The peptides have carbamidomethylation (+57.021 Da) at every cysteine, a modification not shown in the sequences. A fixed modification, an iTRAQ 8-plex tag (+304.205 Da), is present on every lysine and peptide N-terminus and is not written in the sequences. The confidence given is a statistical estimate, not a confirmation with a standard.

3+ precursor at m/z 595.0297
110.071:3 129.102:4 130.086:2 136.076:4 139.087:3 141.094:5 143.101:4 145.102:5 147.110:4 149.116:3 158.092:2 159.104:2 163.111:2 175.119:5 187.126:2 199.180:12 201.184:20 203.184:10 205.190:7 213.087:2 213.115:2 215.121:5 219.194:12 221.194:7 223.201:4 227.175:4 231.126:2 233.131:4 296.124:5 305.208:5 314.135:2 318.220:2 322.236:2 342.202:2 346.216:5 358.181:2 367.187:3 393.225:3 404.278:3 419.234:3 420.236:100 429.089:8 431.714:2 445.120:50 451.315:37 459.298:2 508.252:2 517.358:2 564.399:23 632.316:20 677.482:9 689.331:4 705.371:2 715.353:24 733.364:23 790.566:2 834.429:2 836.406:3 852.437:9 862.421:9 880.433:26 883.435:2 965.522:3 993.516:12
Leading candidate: DPDTFLIIIK - high, 99%
Modifications: only the fixed ones
Elemental formula: C70[13C]14H139N17[15N]2O22
Cleavages seen: 8 of 9
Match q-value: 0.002
Source protein: 3-hydroxyisobutyryl-CoA hydrolase, mitochondrial (Hibch, Q5XIE6)
Precursor neutral mass: 1782.067 Da
Order not shown by the fragments: P2-D3
What each peak is:
y1 451.315
y2 564.399
y3 677.482
y4 790.566
b1 420.236
b3 632.316
b4 733.364
b5 880.433
b6 993.516
b4-18 715.353
b5-18 862.421
a4 705.371
a5 852.437
a6 965.522
int(LI-28) 199.180
int(PD) 213.087
int(LI) 227.175
int(PDT-18) 296.124
int(PDT) 314.135
intact tag 305.208

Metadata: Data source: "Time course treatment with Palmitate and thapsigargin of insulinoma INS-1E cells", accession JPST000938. The sample derives from Rattus rattus. Sample conditions: material: INS-1E insulinoma cells; strain: INS-1E. The proteins underwent trypsin digestion. Tandem mass spectra were obtained on LTQ Orbitrap Velos by means of HCD fragmentation.